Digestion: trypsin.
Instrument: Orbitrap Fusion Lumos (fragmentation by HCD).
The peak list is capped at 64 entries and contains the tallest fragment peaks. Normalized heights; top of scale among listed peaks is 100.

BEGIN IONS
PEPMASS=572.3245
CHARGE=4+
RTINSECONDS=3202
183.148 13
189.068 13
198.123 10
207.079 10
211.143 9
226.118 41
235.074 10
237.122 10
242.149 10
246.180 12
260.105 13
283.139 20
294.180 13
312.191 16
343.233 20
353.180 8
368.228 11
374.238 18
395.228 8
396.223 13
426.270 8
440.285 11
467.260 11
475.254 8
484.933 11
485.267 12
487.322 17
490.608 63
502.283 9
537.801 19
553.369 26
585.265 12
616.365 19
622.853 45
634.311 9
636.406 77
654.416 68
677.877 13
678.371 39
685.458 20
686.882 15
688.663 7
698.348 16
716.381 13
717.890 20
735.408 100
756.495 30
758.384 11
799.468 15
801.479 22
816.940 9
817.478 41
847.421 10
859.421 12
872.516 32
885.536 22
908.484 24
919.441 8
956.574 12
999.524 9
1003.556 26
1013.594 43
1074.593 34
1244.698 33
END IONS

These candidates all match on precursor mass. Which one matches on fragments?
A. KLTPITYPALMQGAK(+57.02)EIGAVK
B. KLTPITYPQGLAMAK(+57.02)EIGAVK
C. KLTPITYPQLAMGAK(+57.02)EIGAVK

Pick B, KLTPITYPQGLAMAK(+57.02)EIGAVK.

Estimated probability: 90%
Annotation:
| m/z | ion |
|---|---|
| 246.180 | y2+ +VK |
| 374.238 | y4+ +GA |
| 487.322 | y5+ +I |
| 616.365 | y6+ +E |
| 801.479 | y7+ +K(+57.02) |
| 872.516 | y8+ +A |
| 1003.556 | y9+ +M |
| 502.283 | y9++ |
| 1074.593 | y10+ +A |
| 537.801 | y10++ |
| 1244.698 | y12+ +GL |
| 622.853 | y12++ |
| 686.882 | y13++ +Q |
| 735.408 | y14++ +P |
| 490.608 | y14+++ |
| 816.940 | y15++ +Y |
| 343.233 | b3+ +KLT |
| 440.285 | b4+ +P |
| 553.369 | b5+ +I |
| 654.416 | b6+ +T |
| 817.478 | b7+ +Y |
| 677.877 | y13-H2O++ |
| 678.371 | y13-NH3++ |
| 636.406 | b6-H2O+ |
| 799.468 | b7-H2O+ |
| 183.148 | internal-PI-CO |
| 198.123 | internal-PQ-CO |
| 211.143 | internal-PI |
| 226.118 | internal-PQ |
| 242.149 | internal-GLA |
| 283.139 | internal-PQG |
| 294.180 | internal-LTP-H2O |
| 312.191 | internal-LTP |
| 396.223 | internal-PQGL |
| 467.260 | internal-PQGLA |
| 475.254 | internal-PITY |
| 485.267 | internal-K(+57.02)EIG |